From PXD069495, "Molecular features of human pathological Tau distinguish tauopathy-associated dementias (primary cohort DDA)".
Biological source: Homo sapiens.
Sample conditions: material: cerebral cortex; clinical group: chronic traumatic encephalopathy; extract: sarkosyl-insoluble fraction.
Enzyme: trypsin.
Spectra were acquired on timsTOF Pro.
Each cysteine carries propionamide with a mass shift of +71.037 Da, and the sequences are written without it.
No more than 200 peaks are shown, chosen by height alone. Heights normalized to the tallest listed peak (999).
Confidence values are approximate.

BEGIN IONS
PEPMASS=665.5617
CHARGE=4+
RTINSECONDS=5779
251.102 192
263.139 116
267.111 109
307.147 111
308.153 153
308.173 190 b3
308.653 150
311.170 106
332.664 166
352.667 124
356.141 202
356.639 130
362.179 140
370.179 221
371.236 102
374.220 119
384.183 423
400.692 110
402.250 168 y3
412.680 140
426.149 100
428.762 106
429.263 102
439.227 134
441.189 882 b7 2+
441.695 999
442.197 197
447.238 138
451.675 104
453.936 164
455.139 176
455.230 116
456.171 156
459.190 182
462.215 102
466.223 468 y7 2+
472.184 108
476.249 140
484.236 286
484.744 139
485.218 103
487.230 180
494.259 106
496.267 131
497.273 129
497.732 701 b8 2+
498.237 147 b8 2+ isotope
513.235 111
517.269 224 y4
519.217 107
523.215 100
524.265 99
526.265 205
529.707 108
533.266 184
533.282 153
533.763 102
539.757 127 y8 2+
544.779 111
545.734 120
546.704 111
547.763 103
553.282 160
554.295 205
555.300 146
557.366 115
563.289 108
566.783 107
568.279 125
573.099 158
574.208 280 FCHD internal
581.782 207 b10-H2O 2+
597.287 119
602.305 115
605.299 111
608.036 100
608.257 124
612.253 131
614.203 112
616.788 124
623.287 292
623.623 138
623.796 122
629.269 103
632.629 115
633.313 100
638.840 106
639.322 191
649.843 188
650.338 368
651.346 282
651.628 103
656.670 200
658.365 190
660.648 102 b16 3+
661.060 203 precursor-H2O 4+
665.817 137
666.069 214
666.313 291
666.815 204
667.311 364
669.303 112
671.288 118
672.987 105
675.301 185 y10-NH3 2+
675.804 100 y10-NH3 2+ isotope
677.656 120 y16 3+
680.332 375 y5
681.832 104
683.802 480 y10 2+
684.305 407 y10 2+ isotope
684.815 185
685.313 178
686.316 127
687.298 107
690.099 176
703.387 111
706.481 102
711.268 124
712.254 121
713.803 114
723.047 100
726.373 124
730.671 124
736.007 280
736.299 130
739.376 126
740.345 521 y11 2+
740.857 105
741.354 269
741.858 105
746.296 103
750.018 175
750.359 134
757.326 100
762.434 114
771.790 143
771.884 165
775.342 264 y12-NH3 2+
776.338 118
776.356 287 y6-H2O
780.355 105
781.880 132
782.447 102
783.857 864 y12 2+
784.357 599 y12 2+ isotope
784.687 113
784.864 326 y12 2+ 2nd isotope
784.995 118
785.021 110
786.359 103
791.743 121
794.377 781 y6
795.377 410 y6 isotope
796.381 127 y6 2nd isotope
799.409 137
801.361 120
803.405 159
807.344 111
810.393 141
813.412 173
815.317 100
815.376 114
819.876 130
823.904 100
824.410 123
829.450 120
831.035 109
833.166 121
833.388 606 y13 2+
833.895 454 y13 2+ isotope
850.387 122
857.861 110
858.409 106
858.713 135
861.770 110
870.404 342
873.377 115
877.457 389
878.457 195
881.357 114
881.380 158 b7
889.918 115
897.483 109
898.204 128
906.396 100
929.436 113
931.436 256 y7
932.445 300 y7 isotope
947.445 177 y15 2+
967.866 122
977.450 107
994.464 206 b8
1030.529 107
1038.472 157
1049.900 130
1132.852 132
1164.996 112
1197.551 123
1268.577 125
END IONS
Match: GIHFCHDLVSLCNFHNYDNLR
Confidence: near certain, 99%
Alternative assignments: -
Molecular formula: C117H171N35O33S2; Calculated mass: 2658.2220 Da; Cleavages seen: 14 of 20; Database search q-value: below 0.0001; Organism: Homo sapiens; Order taken from the database: G1-H3, F4-C5, C12-N13, N19-R21